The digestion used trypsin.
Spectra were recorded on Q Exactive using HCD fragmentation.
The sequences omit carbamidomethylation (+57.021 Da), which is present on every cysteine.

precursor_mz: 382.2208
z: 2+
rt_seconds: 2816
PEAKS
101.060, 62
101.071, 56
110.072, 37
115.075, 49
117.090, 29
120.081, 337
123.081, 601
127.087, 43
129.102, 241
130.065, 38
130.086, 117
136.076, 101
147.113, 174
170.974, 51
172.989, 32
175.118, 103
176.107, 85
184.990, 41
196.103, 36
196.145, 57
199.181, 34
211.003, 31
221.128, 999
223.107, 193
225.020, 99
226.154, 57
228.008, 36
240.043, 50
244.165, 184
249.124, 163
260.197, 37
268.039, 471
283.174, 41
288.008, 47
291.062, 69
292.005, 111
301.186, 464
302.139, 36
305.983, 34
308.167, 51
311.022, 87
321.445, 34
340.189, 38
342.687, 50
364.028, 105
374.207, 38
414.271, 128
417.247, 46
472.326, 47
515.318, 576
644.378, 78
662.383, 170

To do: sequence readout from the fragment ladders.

The precursor has m/z 382.2208 and charge 2+, which gives a neutral mass of 762.427 Da.

y ladder from the C-terminus, baseline water + proton = 19.018:
y1 147.113: +128.095 = K
y2 244.165: +97.052 = P
y3 301.186: +57.021 = G
y4 414.271: +113.085 = L/I
y5 515.318: +101.047 = T
y6 662.383: +147.065 = F
Last y ion to whole peptide (MH+): 101.05 = T

The spectrum matches TFTIGPK, whose calculated mass is 762.428 Da. The mass differences alone cannot distinguish L from I.

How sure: high, 99%
Marked peaks: 147.113 [y_1], 244.165 [y_2], 301.186 [y_3], 414.271 [y_4], 515.318 [y_5], 662.383 [y_6], 249.124 [b_2], 129.102 [y_1-H2O], 130.086 [y_1-NH3], 226.154 [y_2-H2O], 283.174 [y_3-H2O], 644.378 [y_6-H2O], 221.128 [a_2], 120.081 [immonium F]